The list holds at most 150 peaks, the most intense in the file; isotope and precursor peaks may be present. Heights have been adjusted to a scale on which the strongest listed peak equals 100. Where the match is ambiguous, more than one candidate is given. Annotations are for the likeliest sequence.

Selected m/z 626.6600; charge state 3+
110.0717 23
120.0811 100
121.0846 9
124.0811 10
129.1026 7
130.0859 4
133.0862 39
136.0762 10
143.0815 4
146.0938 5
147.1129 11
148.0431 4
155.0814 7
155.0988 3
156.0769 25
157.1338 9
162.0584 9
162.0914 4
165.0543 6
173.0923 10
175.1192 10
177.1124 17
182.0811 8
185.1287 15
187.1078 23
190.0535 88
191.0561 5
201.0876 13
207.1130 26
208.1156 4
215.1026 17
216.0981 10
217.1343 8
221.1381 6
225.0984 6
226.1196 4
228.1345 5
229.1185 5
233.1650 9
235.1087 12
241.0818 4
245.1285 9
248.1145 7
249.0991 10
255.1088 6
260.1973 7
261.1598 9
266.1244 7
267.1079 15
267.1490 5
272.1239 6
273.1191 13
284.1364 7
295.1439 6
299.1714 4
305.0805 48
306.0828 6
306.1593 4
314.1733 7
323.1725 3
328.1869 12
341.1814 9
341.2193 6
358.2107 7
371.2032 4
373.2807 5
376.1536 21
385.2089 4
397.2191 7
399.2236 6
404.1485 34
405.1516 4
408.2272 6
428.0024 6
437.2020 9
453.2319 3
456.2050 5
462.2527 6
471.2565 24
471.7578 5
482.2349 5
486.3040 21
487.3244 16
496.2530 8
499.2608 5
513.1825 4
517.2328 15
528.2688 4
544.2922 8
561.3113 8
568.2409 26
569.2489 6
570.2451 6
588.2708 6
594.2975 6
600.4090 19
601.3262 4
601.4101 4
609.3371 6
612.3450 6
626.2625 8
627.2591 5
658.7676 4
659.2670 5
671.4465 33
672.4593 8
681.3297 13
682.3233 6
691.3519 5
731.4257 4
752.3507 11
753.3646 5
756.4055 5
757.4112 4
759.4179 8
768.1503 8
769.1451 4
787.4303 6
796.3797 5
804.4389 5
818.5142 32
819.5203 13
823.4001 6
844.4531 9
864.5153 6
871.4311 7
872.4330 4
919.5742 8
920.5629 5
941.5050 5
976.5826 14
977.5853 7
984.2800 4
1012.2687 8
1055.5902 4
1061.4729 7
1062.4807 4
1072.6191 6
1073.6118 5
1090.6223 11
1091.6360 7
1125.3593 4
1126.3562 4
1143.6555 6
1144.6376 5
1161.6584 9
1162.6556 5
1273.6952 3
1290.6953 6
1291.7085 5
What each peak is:
147.1129 → y1
260.1973 → y2
373.2807 → y3
487.3244 → y4
600.4090 → y5
671.4465 → y6
818.5142 → y7
976.5826 → y9
1090.6223 → y10
1161.6584 → y11
1290.6953 → y12
190.0535 → b1
305.0805 → b2
404.1485 → b3
517.2328 → b4
588.2708 → b5
129.1026 → y1-18
130.0859 → y1-17
1072.6191 → y10-18
1143.6555 → y11-18
1144.6376 → y11-17
241.0818 → b2-64
453.2319 → b4-64
162.0584 → a1
376.1536 → a3
157.1338 → internal LA-28
173.0923 → internal AE-28
185.1287 → internal LA
187.1078 → internal DV-28
201.0876 → internal AE
215.1026 → internal DV
228.1345 → internal LN
255.1088 → internal NGT-18
272.1239 → internal AEA
273.1191 → internal NGT
299.1714 → internal ALN
314.1733 → internal LAE
328.1869 → internal DVL
341.2193 → internal LNL
385.2089 → internal LAEA
399.2236 → internal DVLA
120.0811 → imm F
121.0846 → imm F isotope
191.0561 → b1 isotope
306.0828 → b2 isotope
405.1516 → b3 isotope
601.4101 → y5 isotope
819.5203 → y7 isotope
977.5853 → y9 isotope
1162.6556 → y11 isotope
1291.7085 → y12 isotope
Sequence: (ac)-M(ox)DVLAEANGTFALNLLK (confidence 0.99)
Backbone bonds with an ion: 15 of 16
Source protein: Serpin B6 (SERPINB6, P35237)
Residues: 1-17
Precursor neutral mass: 1876.958 Da

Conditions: The biological material was derived from Homo sapiens. Digestion of the proteins employed trypsin. Fragmentation was carried out by HCD.